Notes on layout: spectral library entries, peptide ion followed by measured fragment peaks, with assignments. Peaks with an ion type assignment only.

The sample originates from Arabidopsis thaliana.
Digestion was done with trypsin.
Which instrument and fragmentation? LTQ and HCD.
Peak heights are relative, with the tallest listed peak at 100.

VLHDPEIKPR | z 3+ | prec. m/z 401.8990
102.055 6% immonium E, 110.071 22% immonium H, 112.087 8% immonium R-NH3, 158.092 18% y1-NH3, 175.119 100% y1,
185.164 21% a2, 213.160 7% b2, 272.170 12% y2, 331.181 6% y8(3+), 370.225 10% y6(2+),
496.268 8% y8(2+), 513.348 5% y4, 739.443 12% y6
Assignment confidence: 99%

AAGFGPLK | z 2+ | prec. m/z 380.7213
115.087 36% a2, 120.081 100% immonium F, 129.102 36% y1-H2O, 130.086 22% y1-NH3, 143.081 21% b2,
147.112 46% y1, 260.196 15% y2, 357.249 8% y3, 414.271 14% y4, 618.360 31% y6,
689.395 9% y7
Assignment confidence: 99%